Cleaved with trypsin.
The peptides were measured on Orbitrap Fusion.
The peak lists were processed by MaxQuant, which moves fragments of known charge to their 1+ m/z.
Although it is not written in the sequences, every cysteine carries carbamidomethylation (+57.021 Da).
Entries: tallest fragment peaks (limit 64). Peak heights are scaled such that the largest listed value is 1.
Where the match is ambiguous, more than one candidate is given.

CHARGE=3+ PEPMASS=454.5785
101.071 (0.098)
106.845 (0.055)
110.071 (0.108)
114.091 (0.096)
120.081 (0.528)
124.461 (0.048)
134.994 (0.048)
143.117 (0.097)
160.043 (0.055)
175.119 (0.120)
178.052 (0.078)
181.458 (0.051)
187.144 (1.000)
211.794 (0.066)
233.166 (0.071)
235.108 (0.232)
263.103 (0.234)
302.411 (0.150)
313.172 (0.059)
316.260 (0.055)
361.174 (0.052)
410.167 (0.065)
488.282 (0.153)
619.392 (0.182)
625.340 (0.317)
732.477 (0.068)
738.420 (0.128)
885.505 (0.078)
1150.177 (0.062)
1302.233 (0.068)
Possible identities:
1) TLDFFLHEALR [0.99]
Monoisotopic mass: 1360.7139 Da
Precursor mass error: -0.2 ppm
Matched intensity: 68%
Backbone bonds with an ion: 5 of 10
Residues whose order the peaks leave open: T1-F4, E8-L10
Peak labels: 110.071: immonium H, 120.081: immonium F, 175.119: y1, 187.144: a2, 235.108: int DF-CO, 263.103: int DF, 313.172: y5^2, 410.167: int DFF, 488.282: y4, 625.340: y5, 738.420: y6, 885.505: y7